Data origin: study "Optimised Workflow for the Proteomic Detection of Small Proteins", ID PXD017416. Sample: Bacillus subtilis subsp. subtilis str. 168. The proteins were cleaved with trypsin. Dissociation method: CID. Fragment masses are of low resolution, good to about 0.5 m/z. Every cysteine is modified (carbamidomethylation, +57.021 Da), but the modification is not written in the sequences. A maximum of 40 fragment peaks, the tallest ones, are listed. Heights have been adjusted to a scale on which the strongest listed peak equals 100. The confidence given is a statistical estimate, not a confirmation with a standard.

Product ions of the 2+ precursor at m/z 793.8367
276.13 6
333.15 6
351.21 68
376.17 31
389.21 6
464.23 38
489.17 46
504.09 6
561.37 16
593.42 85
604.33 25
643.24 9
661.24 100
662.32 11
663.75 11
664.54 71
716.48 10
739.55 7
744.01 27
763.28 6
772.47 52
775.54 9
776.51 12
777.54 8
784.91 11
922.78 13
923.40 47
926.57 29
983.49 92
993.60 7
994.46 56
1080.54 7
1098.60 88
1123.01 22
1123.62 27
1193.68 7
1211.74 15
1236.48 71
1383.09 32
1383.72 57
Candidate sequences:
#1 (carb)-GCDLDGMMAEIFGK (confidence 90%)
Formula: C65H103N17O23S3
Calculated mass: 1585.6575 Da
Explained intensity: 83%
Cleavages seen: 11 of 13
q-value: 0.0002
Source protein: Acetoin:2,6-dichlorophenolindophenol oxidoreductase subunit alpha (acoA, O31404)
Precursor neutral mass: 1585.659 Da
Residues whose order the peaks leave open: G13-K14
Assigned peaks: {"333.15": "y3-H2O", "351.21": "y3", "376.17": "b3", "389.21": "y7-H2O^2+", "464.23": "y4", "489.17": "b4", "593.42": "y5", "604.33": "b5", "643.24": "b6-H2O", "661.24": "b6", "662.32": "b6 M+1", "663.75": "y12^2+", "664.54": "y6", "744.01": "y13^2+", "784.91": "parent-H2O^2+", "923.40": "b8", "926.57": "y8", "983.49": "y9", "994.46": "b9", "1080.54": "y10-H2O", "1098.60": "y10", "1123.62": "b10", "1193.68": "y11-H2O", "1211.74": "y11", "1236.48": "b11", "1383.72": "b12"}